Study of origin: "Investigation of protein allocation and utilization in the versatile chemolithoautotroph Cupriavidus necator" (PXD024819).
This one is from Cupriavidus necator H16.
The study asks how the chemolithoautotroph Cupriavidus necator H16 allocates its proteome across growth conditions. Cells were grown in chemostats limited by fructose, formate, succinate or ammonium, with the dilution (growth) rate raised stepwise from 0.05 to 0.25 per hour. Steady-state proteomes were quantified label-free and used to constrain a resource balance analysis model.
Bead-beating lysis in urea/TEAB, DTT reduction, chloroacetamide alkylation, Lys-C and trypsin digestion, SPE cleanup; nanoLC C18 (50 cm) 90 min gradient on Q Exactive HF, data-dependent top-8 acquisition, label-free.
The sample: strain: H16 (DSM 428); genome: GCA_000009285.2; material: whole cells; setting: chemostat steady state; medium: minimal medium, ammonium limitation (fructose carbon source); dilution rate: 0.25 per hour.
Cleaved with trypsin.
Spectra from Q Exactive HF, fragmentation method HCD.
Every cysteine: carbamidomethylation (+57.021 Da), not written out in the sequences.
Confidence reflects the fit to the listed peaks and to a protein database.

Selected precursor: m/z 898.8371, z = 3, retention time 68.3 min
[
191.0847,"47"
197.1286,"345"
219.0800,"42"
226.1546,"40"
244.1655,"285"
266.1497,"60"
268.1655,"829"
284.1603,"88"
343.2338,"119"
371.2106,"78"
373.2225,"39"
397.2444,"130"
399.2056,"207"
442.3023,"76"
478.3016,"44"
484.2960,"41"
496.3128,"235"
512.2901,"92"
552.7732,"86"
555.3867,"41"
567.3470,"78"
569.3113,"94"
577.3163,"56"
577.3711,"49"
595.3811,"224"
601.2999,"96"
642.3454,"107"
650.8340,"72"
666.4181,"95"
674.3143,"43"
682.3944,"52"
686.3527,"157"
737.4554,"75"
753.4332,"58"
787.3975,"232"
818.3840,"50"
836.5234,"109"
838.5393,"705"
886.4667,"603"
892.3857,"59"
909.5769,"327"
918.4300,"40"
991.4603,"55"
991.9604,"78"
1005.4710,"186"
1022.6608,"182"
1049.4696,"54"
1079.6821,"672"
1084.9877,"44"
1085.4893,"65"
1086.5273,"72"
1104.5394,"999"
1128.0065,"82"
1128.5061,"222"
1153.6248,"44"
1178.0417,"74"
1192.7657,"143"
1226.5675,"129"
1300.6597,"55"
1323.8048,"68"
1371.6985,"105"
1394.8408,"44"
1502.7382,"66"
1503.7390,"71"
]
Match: SMPFKDDALVPVAMIGLAPSVIVVPK (99%)
Calculated mass: 2693.4900 Da; Precursor error: -0.2 ppm; Bonds covered: 16 of 25; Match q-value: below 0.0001; Neutral mass: 2693.489 Da; Order taken from the database: S1-M2, P3-A8, P19-V21, P25-K26
Peaks accounted for: {"191.0847": "a2", "197.1286": "int. VP", "219.0800": "b2", "226.1546": "y2-H2O", "244.1655": "y2", "266.1497": "int. PSV-H2O", "268.1655": "int. PVA", "284.1603": "int. PSV", "343.2338": "y3", "373.2225": "int. PFK", "397.2444": "int. PSVI", "399.2056": "int. PVAM", "442.3023": "y4", "496.3128": "int. PSVIV", "512.2901": "int. PVAMI", "552.7732": "b10^2", "555.3867": "y5", "569.3113": "int. PVAMIG", "595.3811": "int. PSVIVV", "601.2999": "b11^2", "650.8340": "b12^2", "674.3143": "int. PFKDDA", "686.3527": "b13^2", "838.5393": "y8", "892.3857": "b8", "909.5769": "y9", "1005.4710": "b9", "1022.6608": "y10", "1079.6821": "y11", "1086.5273": "b10-H2O", "1104.5394": "b10", "1192.7657": "y12", "1300.6597": "b12", "1323.8048": "y13", "1371.6985": "b13", "1394.8408": "y14", "1502.7382": "b14", "1503.7390": "b14 13C"}